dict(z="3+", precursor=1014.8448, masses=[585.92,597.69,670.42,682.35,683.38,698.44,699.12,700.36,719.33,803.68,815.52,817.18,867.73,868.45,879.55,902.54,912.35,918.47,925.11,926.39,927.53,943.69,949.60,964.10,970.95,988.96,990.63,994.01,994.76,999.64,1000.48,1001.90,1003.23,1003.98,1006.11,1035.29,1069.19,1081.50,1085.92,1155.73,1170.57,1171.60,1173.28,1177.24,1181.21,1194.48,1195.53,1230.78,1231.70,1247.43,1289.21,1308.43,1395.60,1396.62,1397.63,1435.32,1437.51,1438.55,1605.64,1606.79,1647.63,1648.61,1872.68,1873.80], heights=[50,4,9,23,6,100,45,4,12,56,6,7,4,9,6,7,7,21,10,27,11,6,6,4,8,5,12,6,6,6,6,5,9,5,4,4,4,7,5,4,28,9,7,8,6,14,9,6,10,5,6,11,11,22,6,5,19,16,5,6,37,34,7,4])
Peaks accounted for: no assignments
Sequence: unknown
Observed mass: 3041.513 Da

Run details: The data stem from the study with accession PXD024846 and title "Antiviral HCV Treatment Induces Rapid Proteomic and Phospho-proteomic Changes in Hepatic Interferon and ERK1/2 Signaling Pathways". The sample is from Homo sapiens. The sample: material: liver biopsy; clinical group: chronic hepatitis C virus infection; treatment: before and after direct-acting antiviral therapy mixed in TMT plex. Acquisition was done on Orbitrap Fusion. Fragments were measured at unit resolution, so match them within 0.5 m/z.